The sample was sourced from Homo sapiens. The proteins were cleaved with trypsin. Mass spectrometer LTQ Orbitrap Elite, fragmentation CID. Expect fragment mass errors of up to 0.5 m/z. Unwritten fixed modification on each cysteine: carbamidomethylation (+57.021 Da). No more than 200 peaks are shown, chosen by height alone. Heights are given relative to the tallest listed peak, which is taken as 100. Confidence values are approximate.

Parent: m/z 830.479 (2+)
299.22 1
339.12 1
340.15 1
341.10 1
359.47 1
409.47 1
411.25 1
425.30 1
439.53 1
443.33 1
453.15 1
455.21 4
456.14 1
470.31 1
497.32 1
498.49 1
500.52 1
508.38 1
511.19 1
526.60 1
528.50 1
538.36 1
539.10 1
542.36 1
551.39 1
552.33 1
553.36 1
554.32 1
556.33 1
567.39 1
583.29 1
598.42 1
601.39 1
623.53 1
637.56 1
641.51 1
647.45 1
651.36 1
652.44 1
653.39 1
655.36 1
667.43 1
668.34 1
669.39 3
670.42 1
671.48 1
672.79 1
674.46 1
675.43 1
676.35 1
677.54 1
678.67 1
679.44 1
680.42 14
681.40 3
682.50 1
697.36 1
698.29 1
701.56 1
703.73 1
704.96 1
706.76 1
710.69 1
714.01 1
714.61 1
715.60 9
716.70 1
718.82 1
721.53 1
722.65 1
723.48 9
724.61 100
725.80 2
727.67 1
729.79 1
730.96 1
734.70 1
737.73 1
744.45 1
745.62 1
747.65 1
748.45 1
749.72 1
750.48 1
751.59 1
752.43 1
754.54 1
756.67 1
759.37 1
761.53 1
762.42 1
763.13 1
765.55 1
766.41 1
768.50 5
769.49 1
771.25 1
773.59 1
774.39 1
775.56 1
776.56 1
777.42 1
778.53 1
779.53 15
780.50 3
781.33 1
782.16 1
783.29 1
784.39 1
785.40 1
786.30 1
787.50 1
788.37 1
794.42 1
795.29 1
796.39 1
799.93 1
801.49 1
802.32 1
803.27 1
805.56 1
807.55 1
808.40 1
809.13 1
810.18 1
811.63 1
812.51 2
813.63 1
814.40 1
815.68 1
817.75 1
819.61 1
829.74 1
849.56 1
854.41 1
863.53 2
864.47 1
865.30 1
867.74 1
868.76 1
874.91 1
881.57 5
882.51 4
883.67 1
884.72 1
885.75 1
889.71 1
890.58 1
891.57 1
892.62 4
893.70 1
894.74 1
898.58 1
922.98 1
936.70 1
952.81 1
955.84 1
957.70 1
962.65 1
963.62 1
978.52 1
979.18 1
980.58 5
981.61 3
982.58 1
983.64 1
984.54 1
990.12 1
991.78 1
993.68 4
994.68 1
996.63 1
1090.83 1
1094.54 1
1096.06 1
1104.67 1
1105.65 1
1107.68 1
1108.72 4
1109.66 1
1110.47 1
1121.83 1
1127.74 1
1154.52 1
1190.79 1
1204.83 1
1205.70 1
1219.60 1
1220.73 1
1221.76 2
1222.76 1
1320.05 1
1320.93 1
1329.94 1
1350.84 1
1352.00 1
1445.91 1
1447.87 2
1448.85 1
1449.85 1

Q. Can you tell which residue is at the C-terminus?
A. That is lysine (K).

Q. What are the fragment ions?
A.
y6 680.42
y7 779.53
y8 892.62
y9 993.68
y10 1108.72
y11 1221.76
y13(2+) 724.61
b7 768.50
b8 881.57
b9 980.58
y13-H2O(2+) 715.60
y6 iso1 681.40
b7 iso1 769.49
y7 iso1 780.50
b8 iso1 882.51
y8 iso1 893.70
b9 iso1 981.61
y9 iso1 994.68
y10 iso1 1109.66
y11 iso1 1222.76

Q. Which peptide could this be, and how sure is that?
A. LVPELDTIVPLESTK[Label:13C(6)] (secure)

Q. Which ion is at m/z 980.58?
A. The signal at m/z 980.58 is annotated b9: the first 9 residues (LVPELDTIV), charge 1+.